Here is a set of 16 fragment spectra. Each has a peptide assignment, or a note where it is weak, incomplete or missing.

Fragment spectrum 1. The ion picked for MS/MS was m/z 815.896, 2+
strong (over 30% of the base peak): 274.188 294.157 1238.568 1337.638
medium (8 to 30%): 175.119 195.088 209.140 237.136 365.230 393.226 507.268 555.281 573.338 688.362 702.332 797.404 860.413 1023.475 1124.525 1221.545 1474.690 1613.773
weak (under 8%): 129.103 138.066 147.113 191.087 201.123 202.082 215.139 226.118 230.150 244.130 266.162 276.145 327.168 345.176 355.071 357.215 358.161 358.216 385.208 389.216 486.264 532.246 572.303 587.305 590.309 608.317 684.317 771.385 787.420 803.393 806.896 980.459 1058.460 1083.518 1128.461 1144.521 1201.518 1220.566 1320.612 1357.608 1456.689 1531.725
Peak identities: {"129.103": "a(2)", "175.119": "y(1)", "195.088": "internal-GH", "209.140": "internal-HV-CO", "237.136": "internal-HV", "266.162": "a(3)", "274.188": "y(2)", "276.145": "b(3)-H2O", "294.157": "b(3)", "365.230": "a(4)", "389.216": "y(3)", "393.226": "b(4)", "507.268": "b(5)", "573.338": "y(5)", "590.309": "b(6)-H2O", "608.317": "b(6)", "688.362": "y(6)", "771.385": "b(7)", "803.393": "y(7)", "806.896": "precursor-H2O++", "860.413": "y(8)", "1023.475": "y(9)", "1058.460": "b(10)", "1124.525": "y(10)", "1220.566": "y(11)-H2O", "1221.545": "y(11)-NH3", "1238.568": "y(11)", "1320.612": "y(12)-NH3", "1337.638": "y(12)", "1357.608": "b(13)", "1474.690": "y(13)", "1531.725": "y(14)"}
Peptide call: VGHVNTYGDDLADVR
How sure: 99%
Chemical formula: C69H107N21O25

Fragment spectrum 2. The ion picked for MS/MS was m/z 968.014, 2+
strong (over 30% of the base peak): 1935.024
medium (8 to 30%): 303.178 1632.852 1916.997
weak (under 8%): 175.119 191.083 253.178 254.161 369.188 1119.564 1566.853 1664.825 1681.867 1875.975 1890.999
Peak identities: {"175.119": "y(1)", "254.161": "b(2)", "303.178": "y(2)", "369.188": "b(3)", "1566.853": "y(15)", "1632.852": "b(16)", "1681.867": "y(16)", "1935.024": "precursor"}
Peptide call: RPDVFHAAVVGAPVTDQR
How sure: 60%

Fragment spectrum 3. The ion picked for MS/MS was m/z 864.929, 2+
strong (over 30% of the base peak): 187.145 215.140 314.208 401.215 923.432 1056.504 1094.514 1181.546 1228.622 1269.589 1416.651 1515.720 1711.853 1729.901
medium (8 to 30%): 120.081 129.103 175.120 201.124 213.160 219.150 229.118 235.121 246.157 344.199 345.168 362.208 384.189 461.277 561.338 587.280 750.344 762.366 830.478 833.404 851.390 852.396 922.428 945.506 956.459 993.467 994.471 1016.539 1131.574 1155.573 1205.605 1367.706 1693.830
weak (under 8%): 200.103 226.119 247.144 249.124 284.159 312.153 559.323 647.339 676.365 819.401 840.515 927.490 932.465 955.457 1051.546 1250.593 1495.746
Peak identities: {"120.081": "immonium F", "175.120": "y(1)", "187.145": "a(2)", "215.140": "b(2)", "314.208": "b(3)", "384.189": "y(3)-NH3", "401.215": "y(3)", "461.277": "b(4)", "587.280": "y(5)", "750.344": "y(6)", "851.390": "y(7)", "922.428": "y(8)", "993.467": "y(9)", "1094.514": "y(10)", "1181.546": "y(11)"}
Peptide call: TLVFSSTAATYGEPER
How sure: 99%
Chemical formula: C76H117N19O27

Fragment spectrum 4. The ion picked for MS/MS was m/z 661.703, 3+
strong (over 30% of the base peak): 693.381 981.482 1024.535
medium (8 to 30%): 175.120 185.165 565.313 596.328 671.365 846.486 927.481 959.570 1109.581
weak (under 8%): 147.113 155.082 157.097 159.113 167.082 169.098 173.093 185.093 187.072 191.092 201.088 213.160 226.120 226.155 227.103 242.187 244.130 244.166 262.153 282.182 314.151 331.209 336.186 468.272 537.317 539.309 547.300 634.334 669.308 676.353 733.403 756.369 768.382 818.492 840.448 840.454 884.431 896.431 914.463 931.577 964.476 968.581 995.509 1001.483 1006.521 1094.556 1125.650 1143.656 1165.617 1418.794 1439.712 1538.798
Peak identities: {"155.082": "internal-PG", "157.097": "internal-GV", "167.082": "internal-PS-H2O", "169.098": "internal-PA", "175.120": "y(1)", "185.093": "internal-PS", "185.165": "a(2)", "213.160": "b(2)", "226.120": "internal-PGA", "282.182": "internal-PAL", "331.209": "y(3)", "468.272": "y(4)", "537.317": "a(5)", "539.309": "y(5)", "547.300": "b(5)-H2O", "565.313": "b(5)", "596.328": "y(6)", "676.353": "y(7)-NH3", "693.381": "y(7)", "733.403": "b(7)", "818.492": "a(8)", "840.448": "y(8)", "846.486": "b(8)", "927.481": "y(9)", "931.577": "a(9)", "959.570": "b(9)", "1006.521": "y(10)-H2O", "1024.535": "y(10)", "1125.650": "b(11)-H2O", "1143.656": "b(11)", "1418.794": "y(14)"}
Peptide call: IVNTHPALLPSFPGAHGVR
How sure: 99%
Chemical formula: C91H143N27O23

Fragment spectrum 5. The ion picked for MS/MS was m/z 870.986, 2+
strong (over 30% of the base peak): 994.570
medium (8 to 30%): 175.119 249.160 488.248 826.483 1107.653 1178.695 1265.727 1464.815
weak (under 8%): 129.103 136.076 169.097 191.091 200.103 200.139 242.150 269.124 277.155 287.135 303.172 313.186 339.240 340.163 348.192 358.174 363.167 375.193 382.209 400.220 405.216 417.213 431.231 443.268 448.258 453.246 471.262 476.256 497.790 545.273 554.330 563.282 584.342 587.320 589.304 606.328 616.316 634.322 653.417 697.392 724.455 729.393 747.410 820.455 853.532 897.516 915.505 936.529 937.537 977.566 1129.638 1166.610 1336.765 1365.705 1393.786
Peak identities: {"136.076": "immonium Y", "169.097": "internal-PA", "175.119": "y(1)", "200.103": "internal-AGA", "242.150": "internal-LAG", "249.160": "a(2)", "277.155": "b(2)", "287.135": "internal-AGAS", "313.186": "internal-LAGA", "339.240": "internal-PIK", "348.192": "b(3)", "405.216": "b(4)", "448.258": "a(5)", "476.256": "b(5)", "488.248": "y(4)", "497.790": "y(9)++", "545.273": "b(6)-H2O", "554.330": "y(10)++", "563.282": "b(6)", "606.328": "a(7)", "616.316": "b(7)-H2O", "634.322": "b(7)", "697.392": "y(14)++", "729.393": "b(8)-H2O", "747.410": "b(8)", "826.483": "y(7)", "897.516": "y(8)", "915.505": "b(10)", "994.570": "y(9)", "1107.653": "y(10)", "1178.695": "y(11)", "1265.727": "y(12)", "1336.765": "y(13)", "1393.786": "y(14)", "1464.815": "y(15)"}
Peptide call: YLAGASALPAPIKPTDR
How sure: 99%
Chemical formula: C79H129N21O23

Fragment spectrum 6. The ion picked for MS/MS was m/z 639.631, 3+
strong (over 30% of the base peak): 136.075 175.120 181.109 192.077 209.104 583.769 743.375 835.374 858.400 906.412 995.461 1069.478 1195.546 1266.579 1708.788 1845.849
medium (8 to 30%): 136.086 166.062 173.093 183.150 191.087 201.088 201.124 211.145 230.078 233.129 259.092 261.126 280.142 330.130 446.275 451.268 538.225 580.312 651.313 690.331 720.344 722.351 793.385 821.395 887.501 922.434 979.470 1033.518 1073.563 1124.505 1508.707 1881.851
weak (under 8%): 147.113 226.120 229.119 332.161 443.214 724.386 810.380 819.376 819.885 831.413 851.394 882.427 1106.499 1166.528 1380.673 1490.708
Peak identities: {"136.075": "immonium Y", "173.093": "internal-AE-CO", "175.120": "y(1)", "181.109": "a(2)", "201.088": "internal-AE", "209.104": "b(2)", "259.092": "internal-EE", "280.142": "b(3)", "330.130": "internal-AEE", "443.214": "internal-AEEI", "451.268": "y(3)", "538.225": "b(5)", "580.312": "y(4)", "651.313": "b(6)", "690.331": "y(11)++", "722.351": "b(7)", "743.375": "y(5)", "793.385": "b(8)", "810.380": "y(13)-H2O++", "819.376": "y(13)++", "858.400": "y(6)", "922.434": "b(9)", "995.461": "y(7)", "1106.499": "y(8)-H2O", "1124.505": "y(8)", "1195.546": "y(9)", "1266.579": "y(10)", "1490.708": "y(12)-H2O", "1508.707": "y(12)", "1708.788": "y(14)", "1845.849": "y(15)"}
Peptide call: AHAEEIAAEHDYELYR
How sure: 99%
Chemical formula: C84H121N23O29

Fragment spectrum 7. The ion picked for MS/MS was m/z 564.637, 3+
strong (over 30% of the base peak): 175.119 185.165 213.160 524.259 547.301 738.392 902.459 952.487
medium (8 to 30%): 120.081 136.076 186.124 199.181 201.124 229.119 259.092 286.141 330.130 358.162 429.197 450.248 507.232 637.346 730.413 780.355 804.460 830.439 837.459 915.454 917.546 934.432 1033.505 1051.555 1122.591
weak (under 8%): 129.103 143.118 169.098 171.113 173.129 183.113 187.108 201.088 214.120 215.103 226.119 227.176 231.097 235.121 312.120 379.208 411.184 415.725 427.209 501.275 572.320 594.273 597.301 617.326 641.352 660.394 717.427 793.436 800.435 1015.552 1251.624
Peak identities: {"143.118": "internal-AV-CO", "171.113": "internal-AV", "173.129": "internal-VT-CO", "175.119": "y(1)", "183.113": "internal-VT-H2O", "185.165": "a(2)", "187.108": "internal-VD-CO", "201.088": "internal-EA", "201.124": "internal-VT", "213.160": "b(2)", "215.103": "internal-VD", "229.119": "internal-VE", "231.097": "internal-EE-CO", "235.121": "internal-PH", "259.092": "internal-EE", "286.141": "internal-AVD", "312.120": "internal-EEA-H2O", "330.130": "internal-EEA", "358.162": "internal-VEE", "427.209": "y(3)", "429.197": "internal-VEEA", "507.232": "y(4)-NH3", "524.259": "y(4)", "637.346": "y(5)", "641.352": "b(6)", "738.392": "y(6)", "837.459": "y(7)", "952.487": "y(8)", "1051.555": "y(9)", "1122.591": "y(10)"}
Peptide call: VLVEEAVDVTLPHDR
How sure: 99%
Chemical formula: C74H122N20O25

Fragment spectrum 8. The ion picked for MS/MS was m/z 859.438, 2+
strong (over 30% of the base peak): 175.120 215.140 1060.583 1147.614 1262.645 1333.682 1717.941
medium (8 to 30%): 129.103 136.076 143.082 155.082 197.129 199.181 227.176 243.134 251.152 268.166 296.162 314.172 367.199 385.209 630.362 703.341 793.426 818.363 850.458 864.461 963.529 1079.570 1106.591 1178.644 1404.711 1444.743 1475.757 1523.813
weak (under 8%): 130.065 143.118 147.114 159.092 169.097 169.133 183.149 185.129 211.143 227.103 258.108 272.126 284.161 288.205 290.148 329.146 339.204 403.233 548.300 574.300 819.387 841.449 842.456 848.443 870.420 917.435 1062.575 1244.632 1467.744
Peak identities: {"136.076": "immonium Y", "143.082": "internal-AA", "169.133": "internal-PV-CO", "175.120": "y(1)", "185.129": "internal-LA", "197.129": "internal-PV", "199.181": "internal-II-CO", "215.140": "a(2)", "227.176": "internal-II", "243.134": "b(2)", "258.108": "internal-AAD", "268.166": "internal-PVA", "284.161": "internal-SPV", "290.148": "y(2)", "296.162": "b(3)-H2O", "314.172": "b(3)", "329.146": "internal-AAAD", "367.199": "b(4)-H2O", "385.209": "b(4)", "403.233": "y(3)", "630.362": "y(5)", "793.426": "y(6)", "864.461": "y(7)", "963.529": "y(8)", "1060.583": "y(9)", "1147.614": "y(10)", "1244.632": "y(11)-H2O", "1262.645": "y(11)", "1333.682": "y(12)", "1404.711": "y(13)", "1475.757": "y(14)"}
Peptide call: ELAAADSPVAYNIIDR
How sure: 99%
Chemical formula: C75H120N20O26

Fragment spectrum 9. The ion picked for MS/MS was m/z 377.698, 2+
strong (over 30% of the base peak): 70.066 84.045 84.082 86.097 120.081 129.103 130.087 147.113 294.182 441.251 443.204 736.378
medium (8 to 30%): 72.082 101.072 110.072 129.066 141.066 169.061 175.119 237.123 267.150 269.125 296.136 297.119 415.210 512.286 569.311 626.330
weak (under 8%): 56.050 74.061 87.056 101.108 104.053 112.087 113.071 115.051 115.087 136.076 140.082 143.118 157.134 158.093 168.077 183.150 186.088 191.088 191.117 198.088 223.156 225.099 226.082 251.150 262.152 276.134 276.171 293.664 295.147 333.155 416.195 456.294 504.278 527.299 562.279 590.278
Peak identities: {"84.045": "immonium Q-NH3", "84.082": "immonium K-NH3", "87.056": "internal-GG-CO", "101.072": "a(1)", "101.108": "immonium K", "115.051": "internal-GG", "120.081": "immonium F", "129.066": "internal-GA", "129.103": "y(1)-H2O", "130.087": "y(1)-NH3", "147.113": "y(1)", "158.093": "a(2)", "168.077": "b(2)-H2O", "169.061": "b(2)-NH3", "186.088": "b(2)", "225.099": "b(3)-H2O", "226.082": "b(3)-NH3", "267.150": "internal-FF-CO", "276.134": "internal-GAF", "276.171": "y(2)-H2O", "294.182": "y(2)", "295.147": "internal-FF", "296.136": "b(4)-H2O", "297.119": "b(4)-NH3", "333.155": "internal-GGAF", "441.251": "y(3)", "443.204": "b(5)-H2O", "512.286": "y(4)", "569.311": "y(5)", "590.278": "b(6)-H2O", "626.330": "y(6)"}
Peptide call: QGGAFFK
How sure: 99%
Chemical formula: C36H51N9O9

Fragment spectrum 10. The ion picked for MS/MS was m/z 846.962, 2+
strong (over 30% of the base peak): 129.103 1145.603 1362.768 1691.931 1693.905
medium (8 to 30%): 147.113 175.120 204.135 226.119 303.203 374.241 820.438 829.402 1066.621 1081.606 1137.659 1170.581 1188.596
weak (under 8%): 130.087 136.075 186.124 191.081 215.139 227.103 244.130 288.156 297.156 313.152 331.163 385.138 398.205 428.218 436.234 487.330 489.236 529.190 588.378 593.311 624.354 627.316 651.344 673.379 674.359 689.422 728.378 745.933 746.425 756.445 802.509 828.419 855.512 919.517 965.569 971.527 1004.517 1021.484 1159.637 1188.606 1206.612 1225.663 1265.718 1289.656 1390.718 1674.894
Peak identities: {"129.103": "y(1)-H2O", "130.087": "y(1)-NH3", "136.075": "immonium Y", "147.113": "y(1)", "186.124": "y(2)-H2O", "204.135": "y(2)", "297.156": "internal-PQA", "303.203": "y(3)", "313.152": "b(3)-H2O", "331.163": "b(3)", "374.241": "y(4)", "398.205": "internal-PQAT", "428.218": "b(4)", "487.330": "y(5)", "588.378": "y(6)", "624.354": "y(12)-H2O++", "627.316": "b(6)", "651.344": "b(12)-H2O++", "673.379": "y(13)-NH3++", "674.359": "internal-PQATYL", "689.422": "y(7)", "745.933": "y(14)++", "802.509": "y(8)", "965.569": "y(9)", "1004.517": "b(9)", "1066.621": "y(10)", "1137.659": "y(11)", "1188.596": "b(11)-H2O", "1206.612": "b(11)", "1265.718": "y(12)", "1362.768": "y(13)", "1390.718": "b(13)"}
Peptide call: SDKPQATYLTTLAVGK
How sure: 99%
Chemical formula: C75H125N19O25

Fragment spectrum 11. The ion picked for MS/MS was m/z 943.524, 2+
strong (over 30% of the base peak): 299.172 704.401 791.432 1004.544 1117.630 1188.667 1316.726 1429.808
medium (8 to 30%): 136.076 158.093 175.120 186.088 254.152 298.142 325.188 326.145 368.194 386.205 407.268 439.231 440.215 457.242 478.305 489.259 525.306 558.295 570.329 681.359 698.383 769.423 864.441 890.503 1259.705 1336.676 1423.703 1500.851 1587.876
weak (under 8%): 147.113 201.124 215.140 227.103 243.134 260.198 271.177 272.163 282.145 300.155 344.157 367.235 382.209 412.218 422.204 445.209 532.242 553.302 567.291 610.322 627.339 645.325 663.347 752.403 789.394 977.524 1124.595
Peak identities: {"147.113": "y(1)", "158.093": "a(2)", "186.088": "b(2)", "201.124": "internal-LS", "227.103": "internal-PE", "254.152": "internal-ALS-H2O", "260.198": "y(2)", "271.177": "a(3)", "272.163": "internal-ALS", "282.145": "b(3)-NH3", "298.142": "internal-PEA", "299.172": "b(3)", "368.194": "b(4)-H2O", "386.205": "b(4)", "407.268": "y(3)", "439.231": "b(5)-H2O", "440.215": "b(5)-NH3", "445.209": "internal-PEAF", "457.242": "b(5)", "478.305": "y(4)", "553.302": "b(6)-NH3", "558.295": "internal-PEAFL", "570.329": "b(6)", "610.322": "b(7)-NH3", "681.359": "b(8)-NH3", "698.383": "b(8)", "704.401": "y(6)", "752.403": "b(9)-NH3", "769.423": "b(9)", "791.432": "y(7)", "890.503": "y(8)", "1004.544": "y(9)", "1117.630": "y(10)", "1188.667": "y(11)", "1259.705": "y(12)", "1316.726": "y(13)", "1429.808": "y(14)", "1500.851": "y(15)", "1587.876": "y(16)"}
Peptide call: NALSALGAALNVSPEAFLK
How sure: 99%
Chemical formula: C85H140N22O26

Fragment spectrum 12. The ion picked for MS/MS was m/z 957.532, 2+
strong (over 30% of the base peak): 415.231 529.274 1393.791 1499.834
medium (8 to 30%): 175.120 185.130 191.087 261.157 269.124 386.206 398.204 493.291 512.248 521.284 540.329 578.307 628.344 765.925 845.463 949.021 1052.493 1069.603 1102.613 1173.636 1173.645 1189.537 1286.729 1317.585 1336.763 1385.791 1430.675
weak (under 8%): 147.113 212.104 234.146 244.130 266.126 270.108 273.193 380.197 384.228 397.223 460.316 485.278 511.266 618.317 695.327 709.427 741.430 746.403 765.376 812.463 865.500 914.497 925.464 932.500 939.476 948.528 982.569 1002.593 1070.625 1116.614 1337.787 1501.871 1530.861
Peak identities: {"147.113": "y(1)", "185.130": "b(2)", "212.104": "internal-NP", "244.130": "y(2)-NH3", "261.157": "y(2)", "266.126": "internal-QH", "269.124": "internal-NPG", "384.228": "b(4)", "397.223": "y(4)-H2O", "398.204": "y(4)-NH3", "415.231": "y(4)", "493.291": "a(5)", "512.248": "y(5)-NH3", "521.284": "b(5)", "529.274": "y(5)", "578.307": "b(6)", "628.344": "y(6)", "741.430": "y(7)", "746.403": "b(8)", "765.925": "y(16)++", "812.463": "y(8)", "845.463": "b(9)", "914.497": "b(10)-H2O", "932.500": "b(10)", "948.528": "precursor-H2O++", "949.021": "precursor-NH3++", "982.569": "y(10)", "1069.603": "y(11)", "1102.613": "b(12)", "1173.636": "b(13)", "1286.729": "b(14)", "1336.763": "y(14)", "1385.791": "b(15)", "1393.791": "y(15)", "1499.834": "b(16)", "1530.861": "y(16)"}
Peptide call: LAAQHGPAVSGLALVNPGNK
How sure: 99%
Chemical formula: C84H140N26O25

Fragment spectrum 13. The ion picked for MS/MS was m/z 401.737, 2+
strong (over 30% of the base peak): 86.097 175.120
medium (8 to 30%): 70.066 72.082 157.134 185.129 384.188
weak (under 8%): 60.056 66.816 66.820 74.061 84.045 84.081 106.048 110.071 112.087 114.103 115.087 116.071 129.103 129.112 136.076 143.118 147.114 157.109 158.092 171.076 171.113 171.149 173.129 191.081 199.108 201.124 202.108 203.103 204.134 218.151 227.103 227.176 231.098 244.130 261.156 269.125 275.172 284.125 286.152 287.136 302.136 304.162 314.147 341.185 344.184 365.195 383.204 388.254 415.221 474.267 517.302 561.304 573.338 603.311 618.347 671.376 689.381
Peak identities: {"74.061": "immonium T", "84.045": "immonium E-H2O", "84.081": "immonium K-NH3", "86.097": "immonium L/I", "129.103": "y(1)-H2O", "147.114": "y(1)", "157.134": "a(2)", "185.129": "b(2)", "204.134": "y(2)", "275.172": "y(3)", "284.125": "internal-ATE-H2O", "302.136": "internal-ATE", "344.184": "internal-TEL", "388.254": "y(4)", "415.221": "b(4)", "517.302": "y(5)", "618.347": "y(6)", "671.376": "y(7)-H2O", "689.381": "y(7)"}
Peptide call: LATELAGK
How sure: 99%
Chemical formula: C35H63N9O12

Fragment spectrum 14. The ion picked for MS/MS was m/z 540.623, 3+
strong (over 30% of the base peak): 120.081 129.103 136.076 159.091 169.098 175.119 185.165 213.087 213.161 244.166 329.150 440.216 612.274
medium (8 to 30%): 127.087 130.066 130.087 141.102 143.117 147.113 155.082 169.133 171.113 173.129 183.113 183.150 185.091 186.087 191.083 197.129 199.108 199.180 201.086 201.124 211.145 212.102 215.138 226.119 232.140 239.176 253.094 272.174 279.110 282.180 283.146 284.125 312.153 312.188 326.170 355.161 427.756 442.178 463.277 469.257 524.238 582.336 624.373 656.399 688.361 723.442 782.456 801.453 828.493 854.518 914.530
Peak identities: {"129.103": "y(1)-H2O", "130.087": "y(1)-NH3", "147.113": "y(1)", "159.091": "immonium W", "212.102": "b(2)", "244.166": "y(2)", "427.756": "y(7)++", "612.274": "b(6)", "854.518": "y(7)"}
Peptide call: NPQTGNPGPTLWLPK
How sure: 90%
Chemical formula: C74H114N20O21

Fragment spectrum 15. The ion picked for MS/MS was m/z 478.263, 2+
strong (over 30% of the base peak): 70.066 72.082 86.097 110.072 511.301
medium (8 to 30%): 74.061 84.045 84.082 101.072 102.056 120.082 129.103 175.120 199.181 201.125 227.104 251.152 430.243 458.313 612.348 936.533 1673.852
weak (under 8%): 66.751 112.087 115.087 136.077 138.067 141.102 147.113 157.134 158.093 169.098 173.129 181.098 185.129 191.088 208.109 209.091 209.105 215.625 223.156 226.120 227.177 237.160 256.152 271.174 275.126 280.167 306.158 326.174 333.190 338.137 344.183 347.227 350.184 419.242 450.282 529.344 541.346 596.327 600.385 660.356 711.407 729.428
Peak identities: {"70.066": "immonium P", "72.082": "immonium V", "74.061": "immonium T", "112.087": "immonium R-NH3", "158.093": "y(1)-NH3", "175.120": "y(1)", "227.104": "b(2)-H2O", "256.152": "y(5)++", "326.174": "b(3)-H2O", "344.183": "b(3)", "511.301": "y(5)", "612.348": "y(6)"}
Peptide call: (+42.01)-TTVTPAAPR
How sure: 99%
Chemical formula: C41H70N12O14

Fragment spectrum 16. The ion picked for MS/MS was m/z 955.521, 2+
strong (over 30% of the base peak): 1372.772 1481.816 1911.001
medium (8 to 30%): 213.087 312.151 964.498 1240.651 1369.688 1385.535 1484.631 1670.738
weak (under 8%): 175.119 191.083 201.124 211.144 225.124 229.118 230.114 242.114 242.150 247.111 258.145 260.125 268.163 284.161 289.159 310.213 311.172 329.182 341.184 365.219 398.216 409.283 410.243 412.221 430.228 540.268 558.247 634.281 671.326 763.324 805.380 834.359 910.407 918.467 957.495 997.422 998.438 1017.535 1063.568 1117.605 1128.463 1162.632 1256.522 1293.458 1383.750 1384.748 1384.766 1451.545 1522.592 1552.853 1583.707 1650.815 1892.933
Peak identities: {"175.119": "y(1)", "242.114": "b(3)-H2O", "260.125": "b(3)", "341.184": "b(4)-H2O", "412.221": "b(5)-H2O", "430.228": "b(5)", "805.380": "y(8)", "918.467": "y(9)", "1017.535": "y(10)", "1383.750": "y(14)", "1384.748": "y(14) M+1"}
Peptide call: SATVAPPGIVVLSGQSEAAR
How sure: 90%
Chemical formula: C82H140N24O28

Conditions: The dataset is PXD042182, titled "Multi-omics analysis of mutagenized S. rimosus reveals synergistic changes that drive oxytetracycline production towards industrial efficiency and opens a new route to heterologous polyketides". Organism(s): Streptomyces rimosus subsp. rimosus. For digestion, trypsin was used. Acquisition instrument: Q Exactive HF. Processing: isotope clusters collapsed and converted to charge 1; other peaks left as measured.